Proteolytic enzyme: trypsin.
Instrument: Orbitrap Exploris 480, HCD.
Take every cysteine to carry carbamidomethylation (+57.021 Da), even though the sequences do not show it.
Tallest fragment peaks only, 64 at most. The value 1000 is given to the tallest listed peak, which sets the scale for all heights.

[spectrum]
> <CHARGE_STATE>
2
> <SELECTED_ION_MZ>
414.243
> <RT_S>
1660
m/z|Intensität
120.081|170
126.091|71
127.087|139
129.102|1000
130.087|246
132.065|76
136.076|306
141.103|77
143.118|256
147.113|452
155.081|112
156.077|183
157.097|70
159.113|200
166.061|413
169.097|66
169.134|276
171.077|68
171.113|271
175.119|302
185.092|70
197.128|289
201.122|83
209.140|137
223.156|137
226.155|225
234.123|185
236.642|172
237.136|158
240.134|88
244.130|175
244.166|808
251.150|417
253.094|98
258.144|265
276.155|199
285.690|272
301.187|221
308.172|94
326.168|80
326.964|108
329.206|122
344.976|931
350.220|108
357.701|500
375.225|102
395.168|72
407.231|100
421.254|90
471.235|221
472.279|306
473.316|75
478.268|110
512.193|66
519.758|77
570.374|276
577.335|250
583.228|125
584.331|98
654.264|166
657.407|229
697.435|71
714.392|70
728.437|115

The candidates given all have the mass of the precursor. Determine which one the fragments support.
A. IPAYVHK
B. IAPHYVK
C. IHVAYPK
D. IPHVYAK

IHVAYPK, candidate C. In terms of matched b and y ions, the counts are 3 for A, 3 for B, 10 for C and 3 for D.

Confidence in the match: 0.99
Assignments:
y1-H2O: 129.102
y2: 244.166
y6 2+: 357.701
y1: 147.113
b2: 251.150
imm. Y: 136.076
y5: 577.335
y1-NH3: 130.087
y2-H2O: 226.155
HVAY internal: 471.235
a2: 223.156
y4: 478.268
b3: 350.220
y3: 407.231
HVA internal: 308.172
b4: 421.254
y6: 714.392